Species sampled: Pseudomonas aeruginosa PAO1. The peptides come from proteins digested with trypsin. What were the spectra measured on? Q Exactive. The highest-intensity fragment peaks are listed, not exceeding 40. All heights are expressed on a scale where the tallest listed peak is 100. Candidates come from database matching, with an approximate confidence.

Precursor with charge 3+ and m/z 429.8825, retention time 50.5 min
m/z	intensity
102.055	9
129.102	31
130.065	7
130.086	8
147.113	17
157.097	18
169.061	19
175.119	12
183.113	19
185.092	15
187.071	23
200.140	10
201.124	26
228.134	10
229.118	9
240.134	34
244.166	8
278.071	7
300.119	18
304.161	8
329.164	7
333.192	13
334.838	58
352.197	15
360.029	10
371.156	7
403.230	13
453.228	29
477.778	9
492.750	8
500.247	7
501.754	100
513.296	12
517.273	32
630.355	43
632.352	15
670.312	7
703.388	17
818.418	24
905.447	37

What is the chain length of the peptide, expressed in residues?
A total of 12 residues.

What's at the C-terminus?
K, that is, lysine.

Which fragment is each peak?
ion	m/z
y1+ +K	147.113
y2+ +W	333.192
y5+ +GNK	632.352
y6+ +A	703.388
y6++	352.197
y7+ +D	818.418
y8+ +S	905.447
y8++	453.228
y9++ +P	501.754
y9+++	334.838
b2+ +EG	187.071
y1-H2O+	129.102
y1-NH3+	130.086
y9-H2O++	492.750
b2-H2O+	169.061
a1+	102.055
internal GV	157.097
internal PS	185.092
internal PSD	300.119
internal PSDA	371.156

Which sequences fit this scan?
EGVPSDAGNKWK, high, 99%